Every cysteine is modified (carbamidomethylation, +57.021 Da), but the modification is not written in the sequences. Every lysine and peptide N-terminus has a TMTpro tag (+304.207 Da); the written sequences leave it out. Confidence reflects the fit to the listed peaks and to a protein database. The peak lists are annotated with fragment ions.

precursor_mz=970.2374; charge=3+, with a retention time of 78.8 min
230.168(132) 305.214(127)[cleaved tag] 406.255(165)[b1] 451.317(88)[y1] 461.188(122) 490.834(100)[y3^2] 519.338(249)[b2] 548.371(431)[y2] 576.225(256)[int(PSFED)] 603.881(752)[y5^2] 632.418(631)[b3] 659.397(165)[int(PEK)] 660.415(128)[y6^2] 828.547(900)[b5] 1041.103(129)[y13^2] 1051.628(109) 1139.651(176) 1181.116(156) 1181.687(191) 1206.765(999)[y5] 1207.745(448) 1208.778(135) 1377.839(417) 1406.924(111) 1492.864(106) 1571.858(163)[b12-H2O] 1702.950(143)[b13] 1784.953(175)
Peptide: TLLPVPSFEDVSIPEKPK
Match probability: 0.90
Other candidates: none close
Mods: only the fixed ones
Formula: C117[13C]21H225N23[15N]6O37
Intensity explained: 70%
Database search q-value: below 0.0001
Source protein: Large ribosomal subunit protein uL16m (MRPL16, Q9NX20)
Residues: 32-49
Measured neutral mass: 2907.690 Da
Residues the ladder does not order: P4-V5, P6-S12, P14-E15

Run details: The study's record names Homo sapiens and Bos taurus. Experimental condition: strain: Expi293; material: cell line tryptic peptides; treatment: Tris quench. The digest was prepared with trypsin. Mass spectrometer: Orbitrap Ascend. Fragmentation method: HCD.